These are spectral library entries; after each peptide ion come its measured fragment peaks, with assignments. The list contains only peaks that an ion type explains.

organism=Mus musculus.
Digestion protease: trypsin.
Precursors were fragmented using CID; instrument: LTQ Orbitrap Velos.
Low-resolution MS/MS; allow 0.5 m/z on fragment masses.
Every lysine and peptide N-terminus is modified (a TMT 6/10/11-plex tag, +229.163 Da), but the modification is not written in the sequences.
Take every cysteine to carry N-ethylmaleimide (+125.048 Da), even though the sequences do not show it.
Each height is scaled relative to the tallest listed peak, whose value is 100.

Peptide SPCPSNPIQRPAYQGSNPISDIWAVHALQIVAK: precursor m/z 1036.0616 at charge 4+
376.36 7 y1
447.26 12 y2
448.31 4 y2 isotope
546.37 20 y3
547.39 8 y3 isotope
659.58 18 y4
660.49 7 y4 isotope
787.47 17 y5
900.60 19 y6
955.53 27 y24+++
971.57 20 y7
1057.91 32 b26+++
1076.78 28 b17++
1081.56 100 b27+++
1108.65 21 y8
1109.60 17 y8 isotope
1119.34 73 b28+++
1124.89 10 y19++ or b18++
1270.16 4 y21++
1278.65 4 b9
1282.84 61 b21++
1432.36 10 b23++ or y24++
1467.95 22 b24++
1517.53 37 b25++
Confidence in the match: 0.99

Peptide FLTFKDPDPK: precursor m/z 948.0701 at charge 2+
376.19 3 y1
377.30 3 b1
473.36 87 y2
474.30 9 y2 isotope
605.92 8 b6++
685.42 21 y4
686.50 6 y4 isotope
711.97 17 b8++
800.29 3 y5
1095.69 4 b5
1096.65 2 b5 isotope
1210.65 63 b6
1211.71 14 b6 isotope
1422.70 100 b8
1423.75 23 b8 isotope
Confidence in the match: 0.99